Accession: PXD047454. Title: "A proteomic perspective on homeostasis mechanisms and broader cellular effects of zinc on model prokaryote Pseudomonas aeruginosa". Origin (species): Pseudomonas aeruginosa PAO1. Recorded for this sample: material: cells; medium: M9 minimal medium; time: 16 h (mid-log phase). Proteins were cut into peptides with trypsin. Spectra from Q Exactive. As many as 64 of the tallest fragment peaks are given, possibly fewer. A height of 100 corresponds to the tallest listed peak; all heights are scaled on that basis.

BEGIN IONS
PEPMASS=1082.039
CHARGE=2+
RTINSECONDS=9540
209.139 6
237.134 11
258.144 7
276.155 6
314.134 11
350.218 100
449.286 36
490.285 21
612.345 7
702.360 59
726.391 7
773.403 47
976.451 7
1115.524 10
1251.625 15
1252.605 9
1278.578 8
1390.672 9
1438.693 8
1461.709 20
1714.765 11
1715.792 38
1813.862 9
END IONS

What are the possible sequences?
VLHVYNWSDYIAPDTLEK [0.99]

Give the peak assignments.
209.14 int(HV-CO)
237.13 int(HV)
258.14 y2-H2O
276.16 y2
314.13 int(PDT)
350.22 b3
449.29 b4
490.29 y4
612.35 b5
702.36 y6
726.39 b6
773.40 y7
1390.67 b11
1461.71 b12
1813.86 y15